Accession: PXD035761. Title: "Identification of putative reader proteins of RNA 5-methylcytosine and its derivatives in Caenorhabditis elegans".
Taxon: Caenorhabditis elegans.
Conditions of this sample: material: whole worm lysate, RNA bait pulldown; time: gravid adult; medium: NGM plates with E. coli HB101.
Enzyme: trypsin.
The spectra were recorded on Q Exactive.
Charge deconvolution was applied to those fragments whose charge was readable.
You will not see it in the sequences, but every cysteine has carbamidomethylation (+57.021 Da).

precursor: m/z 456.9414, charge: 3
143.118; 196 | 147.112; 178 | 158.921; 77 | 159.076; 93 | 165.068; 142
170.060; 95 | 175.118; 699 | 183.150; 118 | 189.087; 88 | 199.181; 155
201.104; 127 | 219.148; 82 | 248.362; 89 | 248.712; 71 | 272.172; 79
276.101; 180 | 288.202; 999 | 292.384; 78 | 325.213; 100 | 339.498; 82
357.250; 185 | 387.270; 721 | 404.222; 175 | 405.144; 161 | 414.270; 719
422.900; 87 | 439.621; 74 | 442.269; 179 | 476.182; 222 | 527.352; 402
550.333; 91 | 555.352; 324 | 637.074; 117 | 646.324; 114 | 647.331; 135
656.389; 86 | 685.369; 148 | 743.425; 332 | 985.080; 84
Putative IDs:
1. KIEAIASELGPIK | 99%
Mods: none
Chemical formula: C62H109N15O19
Precursor error: -0.0 ppm
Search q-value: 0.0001
Species: Caenorhabditis elegans
Order not shown by the fragments: K1-A4, P11-I12
Assigned peaks:
143.118; 196 [?] | 147.112; 178 [y1] | 158.921; 77 [?] | 159.076; 93 [?] | 165.068; 142 [?]
170.060; 95 [?] | 175.118; 699 [?] | 183.150; 118 [?] | 189.087; 88 [?] | 199.181; 155 [?]
201.104; 127 [?] | 219.148; 82 [?] | 248.362; 89 [?] | 248.712; 71 [?] | 272.172; 79 [?]
276.101; 180 [?] | 288.202; 999 [?] | 292.384; 78 [?] | 325.213; 100 [?] | 339.498; 82 [?]
357.250; 185 [y3] | 387.270; 721 [?] | 404.222; 175 [?] | 405.144; 161 [?] | 414.270; 719 [y4]
422.900; 87 [?] | 439.621; 74 [?] | 442.269; 179 [b4] | 476.182; 222 [?] | 527.352; 402 [y5]
550.333; 91 [?] | 555.352; 324 [b5] | 637.074; 117 [?] | 646.324; 114 [?] | 647.331; 135 [?]
656.389; 86 [y6] | 685.369; 148 [?] | 743.425; 332 [y7] | 985.080; 84 [?]